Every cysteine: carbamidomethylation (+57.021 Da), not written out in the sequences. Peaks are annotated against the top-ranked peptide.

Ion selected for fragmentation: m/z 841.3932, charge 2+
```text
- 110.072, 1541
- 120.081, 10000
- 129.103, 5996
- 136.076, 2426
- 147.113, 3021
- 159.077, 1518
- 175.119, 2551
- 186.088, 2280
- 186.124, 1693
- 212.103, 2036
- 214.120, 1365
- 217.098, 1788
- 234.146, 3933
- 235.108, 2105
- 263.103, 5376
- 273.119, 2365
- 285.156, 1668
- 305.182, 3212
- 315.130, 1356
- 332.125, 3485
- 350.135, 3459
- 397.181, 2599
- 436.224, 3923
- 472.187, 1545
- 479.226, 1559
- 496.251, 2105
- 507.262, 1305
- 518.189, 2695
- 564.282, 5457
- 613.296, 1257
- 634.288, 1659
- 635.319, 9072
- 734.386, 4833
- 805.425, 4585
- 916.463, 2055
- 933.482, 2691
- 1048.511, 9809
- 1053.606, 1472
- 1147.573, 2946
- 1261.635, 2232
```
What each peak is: F immonium at 120.081 | y1-H2O at 129.103 | y1 at 147.113 | int. SA at 159.077 | int. AN at 186.088 | int. NV-CO at 186.124 | int. NV at 214.120 | y2 at 234.146 | a2 at 235.108 | b2 at 263.103 | int. SAN at 273.119 | int. ANV at 285.156 | y3 at 305.182 | int. DQA at 315.130 | b3-H2O at 332.125 | b3 at 350.135 | y4 at 436.224 | y5 at 507.262 | b5-NH3 at 518.189 | y6 at 564.282 | b6 at 634.288 | y7 at 635.319 | y8 at 734.386 | y9 at 805.425 | y10-NH3 at 916.463 | y10 at 933.482 | y11 at 1048.511 | y12 at 1147.573 | y13 at 1261.635
Possible peptides:
* FDSANVDQAVAGAMASK: 99%
Mods: none; Elemental formula: C70H112N20O26S; Precursor mass error: -3.5 ppm; Matched intensity: 84%; Taxon: Homo sapiens

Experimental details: Source organism: Homo sapiens. Recorded for this sample: material: liver tissue; method: LC-MS/MS, Q Exactive HF. The spectra were recorded with HCD fragmentation.